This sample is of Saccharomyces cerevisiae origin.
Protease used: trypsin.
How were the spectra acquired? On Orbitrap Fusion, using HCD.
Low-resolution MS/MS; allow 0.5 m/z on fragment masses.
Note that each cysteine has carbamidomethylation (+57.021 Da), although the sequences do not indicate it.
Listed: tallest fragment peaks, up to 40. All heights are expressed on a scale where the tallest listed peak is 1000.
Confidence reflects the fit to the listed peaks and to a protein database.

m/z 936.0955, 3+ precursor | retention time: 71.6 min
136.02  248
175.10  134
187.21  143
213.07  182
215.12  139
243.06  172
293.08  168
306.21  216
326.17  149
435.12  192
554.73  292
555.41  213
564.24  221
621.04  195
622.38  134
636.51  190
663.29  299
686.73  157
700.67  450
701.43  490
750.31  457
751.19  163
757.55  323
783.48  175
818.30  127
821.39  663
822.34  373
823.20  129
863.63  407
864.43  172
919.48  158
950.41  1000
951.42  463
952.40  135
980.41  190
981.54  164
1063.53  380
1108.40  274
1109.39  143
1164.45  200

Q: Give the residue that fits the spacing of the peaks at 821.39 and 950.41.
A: Difference 129.02, in line with glutamate (E) (residue mass 129.04).

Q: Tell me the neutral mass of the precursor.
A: 2805.265 Da, which is the difference m/z − 1.00728 multiplied by 3.

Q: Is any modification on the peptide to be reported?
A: Modifications to report: none.

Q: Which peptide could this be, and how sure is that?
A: {"CPPDHPYIQYELETIEASVEEMR": "confident, 99%"}

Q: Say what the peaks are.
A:
Imm-Y: 136.02
y1: 175.10
y2: 306.21
y3: 435.12
b9^2: 554.73
y4: 564.24
b10^2: 636.51
y5: 663.29
b11^2: 700.67
y6: 750.31
y6+i: 751.19
b12^2: 757.55
y20^3: 818.30
y7: 821.39
y7+i: 822.34
b14-H2O^2: 863.63
y8: 950.41
y8+i: 951.42
b8: 980.41
y9: 1063.53
b9: 1108.40
b9+i: 1109.39
y10: 1164.45